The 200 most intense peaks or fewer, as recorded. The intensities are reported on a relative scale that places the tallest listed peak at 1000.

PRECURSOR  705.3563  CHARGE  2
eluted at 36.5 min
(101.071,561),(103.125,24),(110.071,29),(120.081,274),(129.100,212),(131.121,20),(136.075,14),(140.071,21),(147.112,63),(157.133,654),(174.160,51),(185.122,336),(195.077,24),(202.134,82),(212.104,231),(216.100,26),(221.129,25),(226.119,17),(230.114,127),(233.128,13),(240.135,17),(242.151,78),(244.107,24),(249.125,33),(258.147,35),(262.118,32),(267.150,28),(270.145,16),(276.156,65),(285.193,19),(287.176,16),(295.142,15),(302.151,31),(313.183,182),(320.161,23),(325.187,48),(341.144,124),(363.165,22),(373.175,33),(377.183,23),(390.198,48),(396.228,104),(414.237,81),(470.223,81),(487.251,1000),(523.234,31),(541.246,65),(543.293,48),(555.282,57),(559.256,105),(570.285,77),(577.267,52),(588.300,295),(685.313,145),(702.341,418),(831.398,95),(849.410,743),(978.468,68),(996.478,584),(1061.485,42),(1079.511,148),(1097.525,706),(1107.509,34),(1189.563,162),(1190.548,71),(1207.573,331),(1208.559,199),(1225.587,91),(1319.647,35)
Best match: ALQTFFNTPNEK
Confidence: 99%
Competing matches: none
Theoretical neutral mass: 1408.6987 Da; Precursor error: -0.4 ppm; Intensity explained: 83%; Bonds covered: 10 of 11; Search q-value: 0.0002; Order taken from the database: A1-L2
Labelled peaks: Q immonium = 101.071; F immonium = 120.081; y1+ = 147.112; a2+ = 157.133; int PN = 212.104; int NT = 216.100; int TF-CO = 221.129; int QT = 230.114; int LQ = 242.151; int TF = 249.125; y2-H2O+ = 258.147; int FN = 262.118; int FF-CO = 267.150; y2+ = 276.156; a3+ = 285.193; int FF = 295.142; b3+ = 313.183; int PNE = 341.144; int FNT = 363.165; y3-NH3+ = 373.175; int QTF = 377.183; y3+ = 390.198; b4-H2O+ = 396.228; b4+ = 414.237; y4-NH3+ = 470.223; y4+ = 487.251; b5-H2O+ = 543.293; y5-H2O+ = 570.285; y5+ = 588.300; y6-NH3+ = 685.313; y6+ = 702.341; y7-H2O+ = 831.398; y7+ = 849.410; y8-H2O+ = 978.468; y8+ = 996.478; y9-H2O+ = 1079.511; y9+ = 1097.525; y10-H2O+ = 1207.573; y10-NH3+ = 1208.559; y10+ = 1225.587

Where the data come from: Digestion was done with trypsin.